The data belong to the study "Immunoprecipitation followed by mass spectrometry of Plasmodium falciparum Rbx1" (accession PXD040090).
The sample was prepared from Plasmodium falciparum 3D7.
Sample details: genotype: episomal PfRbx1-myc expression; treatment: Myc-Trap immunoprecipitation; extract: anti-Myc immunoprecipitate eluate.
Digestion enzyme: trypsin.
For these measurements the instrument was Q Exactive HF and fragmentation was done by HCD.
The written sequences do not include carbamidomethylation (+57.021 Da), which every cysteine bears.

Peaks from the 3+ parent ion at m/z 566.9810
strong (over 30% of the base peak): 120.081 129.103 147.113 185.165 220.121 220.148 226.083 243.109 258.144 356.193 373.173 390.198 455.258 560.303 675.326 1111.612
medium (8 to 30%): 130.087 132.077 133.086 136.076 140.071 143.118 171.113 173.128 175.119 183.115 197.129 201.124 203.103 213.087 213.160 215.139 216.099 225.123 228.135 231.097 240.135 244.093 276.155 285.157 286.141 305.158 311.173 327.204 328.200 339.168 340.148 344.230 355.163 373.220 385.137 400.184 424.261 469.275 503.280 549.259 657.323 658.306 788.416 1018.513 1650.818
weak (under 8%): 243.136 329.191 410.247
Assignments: a2 185.165, y5 560.303, internal-INQ 356.193, y3 390.198, y6 675.326, y2-H2O 258.144, b4 455.258, y1 147.113, y3-NH3 373.173, y1-H2O 129.103, b2 213.160, y2 276.155, y7 788.416, b3 327.204, internal-IDG 286.141, y1-NH3 130.087, y9 1018.513, internal-INQI 469.275, y6-NH3 658.306, y6-H2O 657.323, internal-GIN 285.157, internal-DGIN 400.184, y4 503.280, y4-H2O(2+) 243.136
Candidate: VINQILTEIDGINEK 99%
Cleavages seen: 11 of 14
Source protein: Putative cell division cycle ATPase (PF07_0047, P46468)
Residues: 1055-1069
Observed mass: 1697.921 Da
Order not shown by the fragments: V1-I2, T7-E8